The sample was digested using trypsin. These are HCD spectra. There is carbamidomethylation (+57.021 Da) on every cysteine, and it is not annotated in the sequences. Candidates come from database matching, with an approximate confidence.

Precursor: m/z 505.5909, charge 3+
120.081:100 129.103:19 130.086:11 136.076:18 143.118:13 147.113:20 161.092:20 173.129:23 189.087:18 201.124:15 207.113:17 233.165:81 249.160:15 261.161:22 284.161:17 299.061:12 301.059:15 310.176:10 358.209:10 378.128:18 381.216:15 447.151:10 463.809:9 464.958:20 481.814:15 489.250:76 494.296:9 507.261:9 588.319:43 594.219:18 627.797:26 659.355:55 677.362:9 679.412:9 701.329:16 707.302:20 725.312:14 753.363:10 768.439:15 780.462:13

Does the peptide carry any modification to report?
Yes: deamidation on N4.

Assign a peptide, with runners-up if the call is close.
1) ISFN(deam)DFLAVMTQK (0.99)

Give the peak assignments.
y1 147.113 | y4 507.261 | y6 677.362 | y12^2 701.329 | b2 201.124 | b6 725.312 | y1-18 129.103 | y1-17 130.086 | y3-18 358.209 | y4-18 489.250 | y5-18 588.319 | y6-18 659.355 | b6-18 707.302 | a2 173.129 | internal-FL-28 233.165 | internal-FL 261.161 | internal-FN(deam)D 378.128 | F immonium 120.081

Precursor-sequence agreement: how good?
Calc. m/z 505.5902, error +1.5 ppm.

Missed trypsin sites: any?
Zero missed sites.

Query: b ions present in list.
b2 and b6.

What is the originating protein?
Centrin-1 (CETN1, Q12798), residues 84 to 96.